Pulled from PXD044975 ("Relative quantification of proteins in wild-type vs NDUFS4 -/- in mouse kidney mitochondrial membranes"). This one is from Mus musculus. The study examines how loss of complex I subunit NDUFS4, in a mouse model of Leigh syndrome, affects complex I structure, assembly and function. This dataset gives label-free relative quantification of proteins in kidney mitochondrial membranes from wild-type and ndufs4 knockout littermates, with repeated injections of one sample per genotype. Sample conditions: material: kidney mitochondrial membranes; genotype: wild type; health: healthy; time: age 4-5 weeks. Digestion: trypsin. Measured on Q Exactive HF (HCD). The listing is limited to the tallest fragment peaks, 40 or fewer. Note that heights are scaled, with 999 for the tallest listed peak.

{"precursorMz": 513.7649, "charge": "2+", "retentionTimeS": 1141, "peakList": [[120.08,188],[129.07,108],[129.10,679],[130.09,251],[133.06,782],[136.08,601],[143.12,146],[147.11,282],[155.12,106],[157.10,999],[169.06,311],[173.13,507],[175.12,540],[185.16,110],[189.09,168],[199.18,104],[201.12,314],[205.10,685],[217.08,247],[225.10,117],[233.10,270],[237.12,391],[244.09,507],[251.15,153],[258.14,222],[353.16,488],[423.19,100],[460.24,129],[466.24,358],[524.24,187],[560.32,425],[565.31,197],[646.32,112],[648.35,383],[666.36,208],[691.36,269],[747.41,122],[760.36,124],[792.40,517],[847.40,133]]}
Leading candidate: TNHLVTVEGG [very high, 99%]
Mods: none
Theoretical neutral mass: 1025.5142 Da
Mass error: +1.0 ppm
Explained intensity: 24%
Bonds covered: 5 of 9
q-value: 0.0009
Protein's organism: Mus musculus
Interpreted peaks: 133.06 y2, 353.16 b3, 466.24 b4, 565.31 b5, 666.36 b6, 244.09 y3-H2O, 648.35 b6-H2O, 747.41 b7-H2O